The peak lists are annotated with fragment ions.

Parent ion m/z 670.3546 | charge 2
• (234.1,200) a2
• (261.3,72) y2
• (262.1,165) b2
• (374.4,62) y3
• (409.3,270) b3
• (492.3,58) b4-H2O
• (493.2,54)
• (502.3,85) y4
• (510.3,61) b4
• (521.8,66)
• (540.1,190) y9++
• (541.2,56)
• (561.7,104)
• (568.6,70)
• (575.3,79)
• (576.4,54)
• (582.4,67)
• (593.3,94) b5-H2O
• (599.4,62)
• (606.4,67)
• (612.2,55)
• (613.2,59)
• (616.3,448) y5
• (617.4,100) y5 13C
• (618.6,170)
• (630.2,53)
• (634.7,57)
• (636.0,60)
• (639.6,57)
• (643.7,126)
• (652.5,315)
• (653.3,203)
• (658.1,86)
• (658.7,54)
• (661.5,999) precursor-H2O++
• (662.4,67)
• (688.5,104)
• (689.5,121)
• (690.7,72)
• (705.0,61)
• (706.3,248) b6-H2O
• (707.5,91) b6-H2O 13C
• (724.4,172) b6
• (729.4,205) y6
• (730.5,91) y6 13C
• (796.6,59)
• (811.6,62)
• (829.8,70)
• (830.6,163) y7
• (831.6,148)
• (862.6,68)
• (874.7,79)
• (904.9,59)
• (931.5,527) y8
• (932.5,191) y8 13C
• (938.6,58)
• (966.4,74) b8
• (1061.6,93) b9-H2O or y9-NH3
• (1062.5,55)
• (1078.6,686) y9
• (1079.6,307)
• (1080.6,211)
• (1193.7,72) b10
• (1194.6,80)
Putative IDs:
1. NFFTTINQLNK (prob. 0.99)
Precursor mass error: +1.1 ppm | Explained intensity: 60% | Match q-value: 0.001 | Measured neutral mass: 1338.695 Da | Order not fixed by the main ion series: N1-F2

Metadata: Species listed for the study: Bathymodiolus thermophilus and Bathymodiolus azoricus. Conditions of this sample: material: gill tissue. Peptides were generated by digestion with trypsin. Fragment tolerance: 0.5 m/z.